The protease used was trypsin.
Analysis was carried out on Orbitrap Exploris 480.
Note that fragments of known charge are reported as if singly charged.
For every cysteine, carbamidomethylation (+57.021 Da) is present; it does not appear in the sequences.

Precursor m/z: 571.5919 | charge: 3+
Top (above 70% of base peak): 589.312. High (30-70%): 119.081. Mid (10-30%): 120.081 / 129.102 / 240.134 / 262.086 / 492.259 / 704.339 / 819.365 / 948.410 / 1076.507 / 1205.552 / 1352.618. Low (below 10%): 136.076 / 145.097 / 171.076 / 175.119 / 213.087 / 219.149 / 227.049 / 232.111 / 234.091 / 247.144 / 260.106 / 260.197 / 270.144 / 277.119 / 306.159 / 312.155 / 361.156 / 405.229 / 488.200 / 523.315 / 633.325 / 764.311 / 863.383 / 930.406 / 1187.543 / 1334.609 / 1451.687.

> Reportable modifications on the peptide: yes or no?
Affirmative: deamidation on N8.

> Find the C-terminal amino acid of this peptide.
Residue: arginine (R).

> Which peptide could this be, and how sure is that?
TCVFEKEN(+0.98)DPSVMR
Reliability: 0.99

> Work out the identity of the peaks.
- imm(F), 120.081
- y_1+, 175.119
- DP internal, 213.087
- VF-CO internal, 219.149
- CV-CO internal, 232.111
- a_2+, 234.091
- VF internal, 247.144
- CV internal, 260.106
- b_2+, 262.086
- FE internal, 277.119
- y_2+, 306.159
- b_3+, 361.156
- y_3+, 405.229
- KEN(+0.98)D internal, 488.200
- y_4+, 492.259
- y_5+, 589.312
- y_6+, 704.339
- y_7+, 819.365
- y_8-H2O+, 930.406
- y_8+, 948.410
- y_9+, 1076.507
- y_10-H2O+, 1187.543
- y_10+, 1205.552
- y_11-H2O+, 1334.609
- y_11+, 1352.618
- y_12+, 1451.687